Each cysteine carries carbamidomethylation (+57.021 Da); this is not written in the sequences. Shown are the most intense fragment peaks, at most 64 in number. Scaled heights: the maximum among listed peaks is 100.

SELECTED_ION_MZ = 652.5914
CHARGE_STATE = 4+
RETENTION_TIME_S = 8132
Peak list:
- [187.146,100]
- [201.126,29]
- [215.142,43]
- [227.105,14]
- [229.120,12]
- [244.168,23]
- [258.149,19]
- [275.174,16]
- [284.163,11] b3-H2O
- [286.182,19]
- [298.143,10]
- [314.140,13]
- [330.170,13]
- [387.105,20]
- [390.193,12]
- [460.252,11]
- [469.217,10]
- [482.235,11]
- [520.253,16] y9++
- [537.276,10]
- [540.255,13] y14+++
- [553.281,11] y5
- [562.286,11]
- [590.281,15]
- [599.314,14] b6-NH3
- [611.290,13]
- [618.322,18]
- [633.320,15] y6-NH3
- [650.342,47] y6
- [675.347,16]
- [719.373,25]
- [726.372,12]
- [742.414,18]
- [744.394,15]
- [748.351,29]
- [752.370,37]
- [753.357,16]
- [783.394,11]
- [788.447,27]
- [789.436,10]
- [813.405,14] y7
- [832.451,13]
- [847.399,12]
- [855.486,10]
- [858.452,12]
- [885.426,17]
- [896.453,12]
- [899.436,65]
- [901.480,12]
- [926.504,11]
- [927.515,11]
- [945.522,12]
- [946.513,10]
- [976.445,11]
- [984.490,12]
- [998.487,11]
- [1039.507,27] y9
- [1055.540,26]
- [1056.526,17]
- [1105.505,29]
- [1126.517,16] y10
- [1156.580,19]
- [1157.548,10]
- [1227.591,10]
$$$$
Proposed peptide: STLINSLFLTDLYSPEYPGPSHR (0.90)
Modifications: none
Molecular formula: C119H179N29O37
Calculated mass: 2606.3017 Da
Mass error: +13.3 ppm
Explained intensity: 15%
Bonds covered: 6 of 22
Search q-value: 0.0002

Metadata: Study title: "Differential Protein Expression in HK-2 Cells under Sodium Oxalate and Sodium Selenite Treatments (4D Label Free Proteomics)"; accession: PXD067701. Origin (species): Homo sapiens. Conditions of this sample: strain: HK-2; material: cells; treatment: sodium oxalate. Protease used: trypsin. Which instrument and fragmentation? Q Exactive and HCD.